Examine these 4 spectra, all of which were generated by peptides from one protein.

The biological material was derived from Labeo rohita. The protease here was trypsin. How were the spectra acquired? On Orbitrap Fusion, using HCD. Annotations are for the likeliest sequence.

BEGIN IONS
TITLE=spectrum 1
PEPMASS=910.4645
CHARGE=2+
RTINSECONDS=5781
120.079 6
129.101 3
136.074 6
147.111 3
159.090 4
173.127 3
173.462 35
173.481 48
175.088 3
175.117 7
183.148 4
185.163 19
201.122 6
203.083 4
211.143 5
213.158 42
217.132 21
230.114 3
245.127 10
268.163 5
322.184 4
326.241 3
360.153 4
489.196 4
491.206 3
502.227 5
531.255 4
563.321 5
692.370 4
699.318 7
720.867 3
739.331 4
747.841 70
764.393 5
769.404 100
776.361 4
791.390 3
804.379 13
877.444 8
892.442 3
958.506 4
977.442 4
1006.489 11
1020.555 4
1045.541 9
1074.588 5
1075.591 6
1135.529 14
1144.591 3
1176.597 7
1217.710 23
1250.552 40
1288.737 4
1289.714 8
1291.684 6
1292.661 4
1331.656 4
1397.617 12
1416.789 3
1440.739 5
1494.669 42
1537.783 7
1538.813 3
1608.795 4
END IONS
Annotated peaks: y1 175.117; y2 322.184; y4 563.321; y5 692.370; y7 877.444; y8 1006.489; y9 1135.529; y10 1250.552; y11 1397.617; y11++ 699.318; y12 1494.669; y12++ 747.841; y13++ 804.379; b2 213.158; b3 326.241; y12-NH3++ 739.331; a2 185.163; int. IP-CO 183.148; int. IP 211.143; int. PF-CO 217.132; int. PF 245.127; int. PFN[Deamidated] 360.153; int. PFN[Deamidated]E 489.196; F immonium 120.079
Possible sequences:
* LVIPFN[Deamidated]EENAEQIFR: 99%

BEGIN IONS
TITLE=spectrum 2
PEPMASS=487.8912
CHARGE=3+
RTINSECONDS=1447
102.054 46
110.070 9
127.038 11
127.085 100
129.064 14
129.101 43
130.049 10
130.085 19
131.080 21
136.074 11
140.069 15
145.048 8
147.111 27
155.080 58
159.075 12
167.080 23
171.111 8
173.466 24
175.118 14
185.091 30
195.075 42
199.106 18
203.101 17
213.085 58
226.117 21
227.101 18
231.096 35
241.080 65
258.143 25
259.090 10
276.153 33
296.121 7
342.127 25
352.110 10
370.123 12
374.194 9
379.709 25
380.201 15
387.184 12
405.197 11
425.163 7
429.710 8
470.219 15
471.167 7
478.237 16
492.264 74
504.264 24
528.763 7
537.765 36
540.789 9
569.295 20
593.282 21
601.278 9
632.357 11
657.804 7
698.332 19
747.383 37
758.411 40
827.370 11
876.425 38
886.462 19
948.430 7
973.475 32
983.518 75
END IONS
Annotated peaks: y1 147.111; y2 276.153; y3 405.197; y3++ 203.101; y4 504.264; y5 632.357; y6 747.383; y6++ 374.194; y7 876.425; y8 973.475; y9++ 537.765; b2 259.090; y1-H2O 129.101; y1-NH3 130.085; y2-H2O 258.143; y3-H2O 387.184; y7-H2O++ 429.710; y8-H2O++ 478.237; y9-H2O++ 528.763; y10-H2O++ 593.282; y11-H2O++ 657.804; b2-H2O 241.080; b3-H2O 370.123; b4-H2O 471.167; a1 102.054; a2 231.096; int. PED 342.127; int. PEDK 470.219; int. PEDKVE 698.332
Possible sequences:
* EEETPEDKVEEK: 99%

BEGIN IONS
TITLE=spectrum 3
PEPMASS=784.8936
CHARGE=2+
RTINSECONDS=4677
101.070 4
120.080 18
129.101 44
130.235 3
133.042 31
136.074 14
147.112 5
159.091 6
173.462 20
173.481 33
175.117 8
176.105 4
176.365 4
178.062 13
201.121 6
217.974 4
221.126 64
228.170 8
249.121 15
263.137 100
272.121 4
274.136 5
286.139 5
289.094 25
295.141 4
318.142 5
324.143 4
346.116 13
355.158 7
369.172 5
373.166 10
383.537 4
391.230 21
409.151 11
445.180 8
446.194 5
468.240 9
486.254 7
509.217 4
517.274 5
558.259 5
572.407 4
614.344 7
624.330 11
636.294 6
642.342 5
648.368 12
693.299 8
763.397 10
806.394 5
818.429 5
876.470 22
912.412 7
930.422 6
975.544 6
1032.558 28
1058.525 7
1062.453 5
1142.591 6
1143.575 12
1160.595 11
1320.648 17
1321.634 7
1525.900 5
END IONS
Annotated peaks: y2 263.137; y3 391.230; y6 648.368; y7 763.397; y8 876.470; y9 975.544; y10 1032.558; y12 1320.648; b2 249.121; b3 409.151; b6 693.299; b7 806.394; b10-NH3 1062.453; a2 221.126; int. TV 201.121; int. VK 228.170; int. LDG 286.139; int. C[Carbamidomethyl]Q 289.094; int. C[Carbamidomethyl]QG 346.116; int. DGTV 373.166; int. C[Carbamidomethyl]QGV 445.180; Q immonium 101.070; F immonium 120.080; C(cam) immonium 133.042
Possible sequences:
* TFC[Carbamidomethyl]QGVLDGTVKPF: 99%

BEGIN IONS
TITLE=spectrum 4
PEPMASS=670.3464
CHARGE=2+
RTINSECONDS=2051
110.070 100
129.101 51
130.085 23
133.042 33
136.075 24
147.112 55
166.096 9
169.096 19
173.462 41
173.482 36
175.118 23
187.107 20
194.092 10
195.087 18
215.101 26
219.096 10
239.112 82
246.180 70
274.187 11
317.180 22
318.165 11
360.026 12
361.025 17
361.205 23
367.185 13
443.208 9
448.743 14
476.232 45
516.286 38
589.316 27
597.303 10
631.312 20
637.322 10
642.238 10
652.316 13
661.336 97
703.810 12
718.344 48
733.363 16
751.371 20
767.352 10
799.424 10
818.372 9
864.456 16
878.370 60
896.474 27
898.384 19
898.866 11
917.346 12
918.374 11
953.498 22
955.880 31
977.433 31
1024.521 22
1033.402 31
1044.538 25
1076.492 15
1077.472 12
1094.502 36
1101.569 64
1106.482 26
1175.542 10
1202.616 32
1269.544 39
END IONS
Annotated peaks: y1 147.112; y2 246.180; y3 361.205; y4 476.232; y5 589.316; y11 1101.569; y12 1202.616; b2 239.112; b8 751.371; b9 864.456; b11 1094.502; y1-H2O 129.101; y1-NH3 130.085; b8-H2O 733.363; b8-H2O++ 367.185; b11-H2O 1076.492; b11-NH3 1077.472; parent-H2O++ 661.336; int. DV-CO 187.107; int. DV 215.101; int. VLN[Deamidated]D 443.208; H immonium 110.070
Possible sequences:
* HTGPSATVLN[Deamidated]DVK: 99%

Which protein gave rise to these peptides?
Protein disulfide-isomerase (H4Q32_005533, A0ABQ8N100).

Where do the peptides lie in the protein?
EEETPEDKVEEK (21-32), HTGPSATVLNDVK (172-184), LVIPFNEENAEQIFR (280-294), TFCQGVLDGTVKPF (384-397).

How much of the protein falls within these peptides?
Sequence coverage is 9% (54 of 587 residues).